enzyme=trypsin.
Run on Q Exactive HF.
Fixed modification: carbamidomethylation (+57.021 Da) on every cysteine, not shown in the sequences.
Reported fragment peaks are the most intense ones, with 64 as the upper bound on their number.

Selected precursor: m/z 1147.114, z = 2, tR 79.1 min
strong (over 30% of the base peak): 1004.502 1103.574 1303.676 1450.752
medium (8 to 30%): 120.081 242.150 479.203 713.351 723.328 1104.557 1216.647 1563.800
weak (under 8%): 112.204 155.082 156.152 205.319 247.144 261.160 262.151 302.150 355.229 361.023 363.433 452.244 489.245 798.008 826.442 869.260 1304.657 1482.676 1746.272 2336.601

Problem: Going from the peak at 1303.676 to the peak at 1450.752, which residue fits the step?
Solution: The separation is 147.076, consistent with phenylalanine (F) at residue mass 147.068.

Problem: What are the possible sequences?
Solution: GALLFNNIFSIVPAILMGCSR
Est. probability: 0.99

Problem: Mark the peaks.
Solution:
y9	1004.502
y13	1450.752
y12	1303.676
y10	1103.574
b3	242.150
y11	1216.647
y6	723.328
immonium F	120.081
y4	479.203
b8-NH3	826.442
y2	262.151
LFNN internal	489.245
LF internal	261.160